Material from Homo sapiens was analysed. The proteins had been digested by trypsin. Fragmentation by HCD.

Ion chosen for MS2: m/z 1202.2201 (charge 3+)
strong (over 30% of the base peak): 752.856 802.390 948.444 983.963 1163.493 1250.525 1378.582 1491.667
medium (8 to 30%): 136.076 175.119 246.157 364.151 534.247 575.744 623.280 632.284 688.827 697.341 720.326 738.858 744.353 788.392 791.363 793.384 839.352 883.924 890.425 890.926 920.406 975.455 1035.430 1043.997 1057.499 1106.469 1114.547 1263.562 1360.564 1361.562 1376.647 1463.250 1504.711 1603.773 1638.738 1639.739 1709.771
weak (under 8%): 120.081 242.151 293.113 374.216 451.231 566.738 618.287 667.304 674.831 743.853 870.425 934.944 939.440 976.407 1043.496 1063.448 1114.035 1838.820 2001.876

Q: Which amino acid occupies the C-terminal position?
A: R, arginine.

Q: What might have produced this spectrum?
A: ALEHTDGDHSSLIQVYEAFIQSGADEAWC(+57.02)QAR, probability 99%

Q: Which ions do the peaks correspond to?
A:
- 752.86: b14²⁺
- 1250.53: y11
- 802.39: b15²⁺
- 983.96: b18²⁺
- 1163.49: y10
- 1378.58: y12
- 948.44: b17²⁺
- 1491.67: y13
- 920.41: y7
- 688.83: b13²⁺
- 1361.56: y12-NH3
- 534.25: y4
- 1376.65: b13
- 1057.50: b19²⁺
- 632.28: b12²⁺
- 883.92: b16²⁺
- 1035.43: y8
- 720.33: y5
- 623.28: b12-H2O²⁺
- 1639.74: y14 iso1
- 791.36: y6
- 364.15: int. YEA
- 1106.47: y9
- 1638.74: y14
- 1504.71: b14
- 575.74: b11²⁺
- 1263.56: b12
- 175.12: y1
- 1603.77: b15
- 1709.77: y15
- 793.38: b15-H2O²⁺
- 744.35: b14-H2O²⁺ iso1
- 1360.56: y12-H2O
- 975.46: b18-NH3²⁺
- 839.35: b8
- 136.08: Y immonium
- 246.16: y2
- 743.85: b14-H2O²⁺
- 120.08: F immonium
- 667.30: b6
- 939.44: b17-H2O²⁺
- 374.22: y3
- 976.41: b9
- 566.74: b11-H2O²⁺
- 293.11: int. YE
- 242.15: int. IQ
- 451.23: b4
- 1838.82: y16
- 2001.88: y17
- 1114.04: b20²⁺
- 1063.45: b10

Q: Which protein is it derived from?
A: ATP-dependent RNA helicase homolog DQX1 (DQX1, Q8TE96), residues 518 to 549.